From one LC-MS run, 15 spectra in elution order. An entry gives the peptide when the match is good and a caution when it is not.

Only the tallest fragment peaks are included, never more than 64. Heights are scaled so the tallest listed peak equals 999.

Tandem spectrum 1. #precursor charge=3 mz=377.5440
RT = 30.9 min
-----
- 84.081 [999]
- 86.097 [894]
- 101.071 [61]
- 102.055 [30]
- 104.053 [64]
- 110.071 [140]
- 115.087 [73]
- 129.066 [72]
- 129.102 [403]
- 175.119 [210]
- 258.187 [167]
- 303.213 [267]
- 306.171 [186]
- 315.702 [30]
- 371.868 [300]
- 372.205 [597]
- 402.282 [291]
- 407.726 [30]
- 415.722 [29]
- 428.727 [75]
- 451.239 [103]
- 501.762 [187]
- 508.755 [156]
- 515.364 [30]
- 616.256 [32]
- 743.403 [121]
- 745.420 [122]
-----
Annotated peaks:
  84.08 Imm-K-NH3
  86.10 Imm-L/I
  101.07 internal GA-CO
  102.06 Imm-E
  129.07 internal GA
  175.12 y1
  258.19 y4 2+
  303.21 y2
  315.70 y5 2+
  371.87 parent-NH3 3+
  402.28 y3
  428.73 y7-H2O 2+
  501.76 y9 2+
  515.36 y4
  616.26 b6
  745.42 y6
Sequence: KGAEN(+0.98)DLVKR
Confidence: almost certain, 98%
Other candidates: none found
Source protein: Glyceraldehyde-3-phosphate dehydrogenase (gapB, Q88KZ0)

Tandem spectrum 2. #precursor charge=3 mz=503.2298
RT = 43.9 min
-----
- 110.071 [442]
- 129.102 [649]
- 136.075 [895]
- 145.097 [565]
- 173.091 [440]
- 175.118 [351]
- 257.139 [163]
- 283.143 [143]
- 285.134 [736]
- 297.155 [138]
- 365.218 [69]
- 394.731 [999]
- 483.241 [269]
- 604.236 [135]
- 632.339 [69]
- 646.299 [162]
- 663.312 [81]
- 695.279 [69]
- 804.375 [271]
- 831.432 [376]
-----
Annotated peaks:
  110.07 Imm-H
  136.08 Imm-Y
  175.12 y1
  483.24 y4
  604.24 b5
  646.30 y5
  804.38 y7
Sequence: HSDTYVSAYGHNR isolated at M+1
Confidence: highly likely, 90%
Other candidates: none found
Source protein: Metallopeptidase, M23B subfamily (PP_1622, Q88ME9)

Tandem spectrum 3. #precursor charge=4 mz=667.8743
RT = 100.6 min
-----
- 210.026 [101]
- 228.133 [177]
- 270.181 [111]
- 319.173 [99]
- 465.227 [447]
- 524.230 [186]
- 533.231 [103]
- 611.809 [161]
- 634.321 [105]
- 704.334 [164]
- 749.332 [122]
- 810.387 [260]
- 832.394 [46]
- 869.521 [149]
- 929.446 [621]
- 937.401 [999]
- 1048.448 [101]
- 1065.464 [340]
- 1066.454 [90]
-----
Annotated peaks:
  465.23 y7 2+
  704.33 y5
  832.39 y6
  869.52 b16 2+
  929.45 y7
Sequence: IKHKPSPLLVKPAEQAPQDVWER isolated at M+2
Confidence: about even, 60%
Other candidates: none found

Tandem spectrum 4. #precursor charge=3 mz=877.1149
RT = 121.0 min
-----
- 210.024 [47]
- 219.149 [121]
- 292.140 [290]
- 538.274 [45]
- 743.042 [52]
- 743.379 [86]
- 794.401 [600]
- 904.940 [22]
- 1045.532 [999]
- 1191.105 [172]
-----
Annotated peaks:
  219.15 a2
  292.14 internal PGH
  538.27 b5
  794.40 y23 3+
  904.94 y17 2+
  1045.53 y20 2+
  1191.11 y23 2+
Sequence: FVPGHPIAGSEQSGVEASNATLFRR isolated at M+2
Confidence: about even, 50%
Other candidates: FVPGHPIAGSEQSGVEASNTALFRR isolated at M+2 [less likely, 10%]
More than one peptide fits the precursor and some of the fragments.

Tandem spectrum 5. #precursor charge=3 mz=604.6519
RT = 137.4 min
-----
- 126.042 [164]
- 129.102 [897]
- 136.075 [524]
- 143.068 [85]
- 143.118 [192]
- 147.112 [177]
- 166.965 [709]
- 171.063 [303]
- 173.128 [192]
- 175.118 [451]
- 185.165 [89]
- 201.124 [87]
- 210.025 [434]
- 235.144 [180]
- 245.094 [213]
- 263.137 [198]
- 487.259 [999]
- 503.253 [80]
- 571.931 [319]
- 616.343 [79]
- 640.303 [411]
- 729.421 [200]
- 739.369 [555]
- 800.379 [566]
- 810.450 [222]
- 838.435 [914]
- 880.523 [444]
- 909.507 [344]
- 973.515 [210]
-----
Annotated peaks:
  175.12 y1
  487.26 y8 2+
  503.25 y4
  616.34 y5
  640.30 b5
  729.42 y6
  739.37 b6
  810.45 a7
  838.44 b7
  909.51 y8-CH4SO
  973.52 y8
Sequence: RPEQEVVPM(+15.99)LLEQAR isolated at M+1
Confidence: almost certain, 99%
Other candidates: none found
Source protein: Bifunctional protein PutA (putA, Q88D80)

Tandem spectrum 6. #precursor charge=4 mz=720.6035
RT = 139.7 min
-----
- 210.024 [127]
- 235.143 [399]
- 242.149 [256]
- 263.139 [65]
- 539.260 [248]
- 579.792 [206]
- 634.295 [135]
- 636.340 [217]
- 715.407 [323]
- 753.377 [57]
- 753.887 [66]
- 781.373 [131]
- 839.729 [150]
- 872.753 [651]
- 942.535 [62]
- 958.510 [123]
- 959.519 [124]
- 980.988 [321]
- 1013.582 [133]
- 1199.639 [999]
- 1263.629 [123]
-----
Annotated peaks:
  235.14 a2
  263.14 b2
  539.26 y14 3+
  634.30 y5
  781.37 y6
  839.73 y22 3+
  872.75 y23 3+
  980.99 b18 2+
  1263.63 b11
Sequence: YVVITSVDRDDLRDGGAQHFADC(+57.02)IR isolated at M+1
Confidence: about even, 60%
Other candidates: YVVITSVDRDDLRDGGAQHFADC(+57.02)LR isolated at M+1 [less likely, 25%]
The I/L forms fit the peaks equally well.

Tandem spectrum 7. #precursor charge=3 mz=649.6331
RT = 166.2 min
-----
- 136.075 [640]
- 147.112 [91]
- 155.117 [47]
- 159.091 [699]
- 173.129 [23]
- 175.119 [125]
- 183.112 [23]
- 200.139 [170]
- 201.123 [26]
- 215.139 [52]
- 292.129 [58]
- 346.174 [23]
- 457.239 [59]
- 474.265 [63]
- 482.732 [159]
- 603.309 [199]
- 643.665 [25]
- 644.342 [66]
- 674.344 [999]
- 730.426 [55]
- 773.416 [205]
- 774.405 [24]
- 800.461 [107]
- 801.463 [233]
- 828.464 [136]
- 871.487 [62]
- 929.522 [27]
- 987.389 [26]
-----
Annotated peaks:
  136.08 Imm-Y
  147.11 y1
  159.09 Imm-W
  200.14 y2-H2O
  201.12 y2-NH3
  346.17 b3-H2O
  457.24 y4-NH3
  474.27 y4
  603.31 y5
  674.34 y6
  773.42 y7
  987.39 b8
Sequence: YSLETYDDWVAEQQAK isolated at M+1
Confidence: highly likely, 90%
Other candidates: none found
Source protein: Uncharacterized protein (PP_5651, A0A140FWK1)

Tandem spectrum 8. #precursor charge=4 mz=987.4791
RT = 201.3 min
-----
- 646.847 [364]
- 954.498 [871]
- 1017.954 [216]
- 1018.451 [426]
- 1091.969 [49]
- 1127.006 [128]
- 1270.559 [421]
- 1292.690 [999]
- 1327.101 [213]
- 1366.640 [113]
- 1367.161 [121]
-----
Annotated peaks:
  646.85 y13 2+
  954.50 y9
  1017.95 b18 2+
  1018.45 b18 2+ isotope
  1127.01 b20 2+
  1270.56 b23 2+
  1292.69 y13
  1327.10 b24 2+
  1366.64 b25-H2O 2+
Sequence: MNRDTSPDLHYLSGFGNEFASEALPGALPVGQNSPQK isolated at M+2
Confidence: about even, 60%
Other candidates: none found

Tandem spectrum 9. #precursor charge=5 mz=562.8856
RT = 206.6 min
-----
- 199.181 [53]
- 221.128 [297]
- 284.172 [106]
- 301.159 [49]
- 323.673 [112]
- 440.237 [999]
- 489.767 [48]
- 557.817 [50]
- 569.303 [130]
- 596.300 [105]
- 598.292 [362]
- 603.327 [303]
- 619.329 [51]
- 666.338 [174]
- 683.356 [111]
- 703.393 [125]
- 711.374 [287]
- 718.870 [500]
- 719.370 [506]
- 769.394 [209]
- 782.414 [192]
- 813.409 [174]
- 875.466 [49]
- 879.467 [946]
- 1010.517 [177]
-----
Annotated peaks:
  284.17 y2
  440.24 y8 2+
  489.77 y9 2+
  596.30 internal PAIAQD
  598.29 y5
  711.37 y6
  782.41 y7
  879.47 y8
Sequence: MKDWLDEIKWNSDGLVPAIAQDHK isolated at M+1
Confidence: highly likely, 85%
Other candidates: none found
Source protein: Phosphoribosyl-AMP cyclohydrolase (hisI, Q88D15)

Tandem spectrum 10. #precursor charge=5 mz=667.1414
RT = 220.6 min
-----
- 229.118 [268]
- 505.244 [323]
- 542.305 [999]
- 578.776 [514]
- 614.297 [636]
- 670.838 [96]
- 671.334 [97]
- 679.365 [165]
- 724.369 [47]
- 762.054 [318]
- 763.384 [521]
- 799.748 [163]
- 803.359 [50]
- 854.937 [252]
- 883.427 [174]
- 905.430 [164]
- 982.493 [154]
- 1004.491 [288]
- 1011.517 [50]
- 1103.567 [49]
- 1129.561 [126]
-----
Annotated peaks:
  229.12 internal VE
  505.24 y10 2+
  542.31 y6
  578.78 y11 2+
  614.30 y12 2+
  670.84 y13 2+
  671.33 y13 2+ isotope
  679.37 y7
  762.05 y22 3+
  799.75 y23 3+
  803.36 b8-H2O
  854.94 y17 2+
  905.43 y9-NH3
Sequence: AVEGTEFSILNDAFKGPTLIAFSNEHPGAAAR isolated at M+1
Confidence: highly likely, 85%
Other candidates: none found
Source protein: Large ribosomal subunit protein uL10 (rplJ, Q88QP3)

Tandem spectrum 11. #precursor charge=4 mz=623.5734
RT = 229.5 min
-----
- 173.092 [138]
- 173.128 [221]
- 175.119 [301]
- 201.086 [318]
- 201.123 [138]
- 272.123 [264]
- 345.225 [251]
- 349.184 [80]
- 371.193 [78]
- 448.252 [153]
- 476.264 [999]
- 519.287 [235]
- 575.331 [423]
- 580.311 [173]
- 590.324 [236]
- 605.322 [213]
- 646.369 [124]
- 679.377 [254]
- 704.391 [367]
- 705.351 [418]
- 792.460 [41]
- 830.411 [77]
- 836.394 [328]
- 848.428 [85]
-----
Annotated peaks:
  173.09 a2
  175.12 y1
  201.09 b2
  272.12 b3
  345.23 y3
  371.19 b4
  476.26 y4
  575.33 y5
  646.37 y6
  830.41 y8-H2O
  848.43 y8
Sequence: AEAVADDETLDGLIRASDAVMVAR isolated at M+3
Confidence: highly likely, 90%
Other candidates: none found

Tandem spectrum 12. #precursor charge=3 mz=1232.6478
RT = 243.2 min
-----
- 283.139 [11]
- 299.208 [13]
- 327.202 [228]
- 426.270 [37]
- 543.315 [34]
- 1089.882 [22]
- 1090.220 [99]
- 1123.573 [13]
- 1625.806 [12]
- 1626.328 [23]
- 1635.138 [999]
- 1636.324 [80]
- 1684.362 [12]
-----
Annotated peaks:
  283.14 internal PGQ
  299.21 a3
  327.20 b3
  426.27 b4
  543.32 y5
  1625.81 y29-NH3 2+
Sequence: NVLVPGQSIEMNLEEGPFTQLHGVWVFKPLGEK isolated at M+3
Confidence: about even, 50%
Other candidates: NVLVPGQSIEMN(+0.98)LEEGPFTQLHGVWVFKPLGEK isolated at M+2 [less likely, 5%]
Either deamidation, or the instrument picked a heavier isotope.

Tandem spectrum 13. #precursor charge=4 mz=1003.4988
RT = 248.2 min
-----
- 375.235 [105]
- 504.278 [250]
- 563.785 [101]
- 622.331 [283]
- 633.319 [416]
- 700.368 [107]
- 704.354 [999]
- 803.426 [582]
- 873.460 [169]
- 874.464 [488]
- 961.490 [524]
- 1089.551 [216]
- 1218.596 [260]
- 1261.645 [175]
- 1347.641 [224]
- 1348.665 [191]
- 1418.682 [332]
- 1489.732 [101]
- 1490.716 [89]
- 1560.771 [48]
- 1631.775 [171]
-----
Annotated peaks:
  375.24 y3
  504.28 y4
  622.33 b13-H2O 2+
  633.32 y5
  704.35 y6
  803.43 y7
  873.46 b9
  874.46 y8
  961.49 y9
  1089.55 y10
  1218.60 y11
  1261.65 b13
  1347.64 y12
  1418.68 y13
  1489.73 y14
  1560.77 y15
  1631.78 y16
Sequence: KAGSSLESITSTVSSIQSMNQQIAAAAEQ(+0.98)QSAVAEEISR isolated at M+2
Confidence: highly likely, 85%
Other candidates: none found
Source protein: Methyl-accepting chemotaxis protein McpS (mcpS, Q88E10)

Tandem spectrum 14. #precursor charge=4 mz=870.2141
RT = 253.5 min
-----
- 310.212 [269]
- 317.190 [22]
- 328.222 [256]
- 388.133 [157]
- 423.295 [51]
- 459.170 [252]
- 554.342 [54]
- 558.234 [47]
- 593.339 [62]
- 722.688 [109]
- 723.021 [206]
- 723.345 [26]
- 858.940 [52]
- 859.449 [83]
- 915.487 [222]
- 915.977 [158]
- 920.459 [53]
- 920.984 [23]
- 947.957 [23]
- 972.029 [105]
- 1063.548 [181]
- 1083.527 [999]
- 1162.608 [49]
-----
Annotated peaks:
  317.19 y3
  593.34 y5
  858.94 b16 2+
  859.45 b16 2+ isotope
  915.49 b17 2+
  972.03 b18 2+
  1063.55 y9
  1162.61 y10
Sequence: TKDLLNKLN(+0.98)GM(+15.99)GLSDVLIVSDAVDQNLYLAAR isolated at M+1
Confidence: about even, 50%
Other candidates: TKDLLN(+0.98)KLNGM(+15.99)GLSDVLIVSDAVDQNLYLAAR isolated at M+1 [less likely, 10%]

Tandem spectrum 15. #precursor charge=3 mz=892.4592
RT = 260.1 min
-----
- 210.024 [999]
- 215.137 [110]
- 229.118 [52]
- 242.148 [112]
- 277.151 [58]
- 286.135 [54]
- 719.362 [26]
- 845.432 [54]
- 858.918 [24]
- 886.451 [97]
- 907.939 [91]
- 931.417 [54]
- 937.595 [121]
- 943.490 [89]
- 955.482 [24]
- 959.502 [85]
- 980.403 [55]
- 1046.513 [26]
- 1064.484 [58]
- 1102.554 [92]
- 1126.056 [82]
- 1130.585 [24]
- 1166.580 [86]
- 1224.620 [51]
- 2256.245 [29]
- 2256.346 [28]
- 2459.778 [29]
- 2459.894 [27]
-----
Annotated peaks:
  215.14 a2
  858.92 b15 2+
  886.45 parent-H2O 3+
  907.94 y17 2+
  959.50 y9
  1102.55 y20 2+
  1166.58 y21 2+
Sequence: EITKLFENEAAFSHVLELN(+0.98)VDGAK
Confidence: less likely, 35%
Other candidates: EITKLFEN(+0.98)EAAFSHVLELNVDGAK [less likely, 5%]
These differ only in where the modification sits.

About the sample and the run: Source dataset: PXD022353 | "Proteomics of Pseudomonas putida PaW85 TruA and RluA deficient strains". The origin of the sample is Pseudomonas putida KT2440. Experimental condition: strain: PaW85 (KT2440 isogenic); material: whole cells; genotype: rluA deletion; medium: M9 glucose + casamino acids; time: mid-log phase. The protease here was trypsin. Mass spectrometer used: LTQ Orbitrap XL.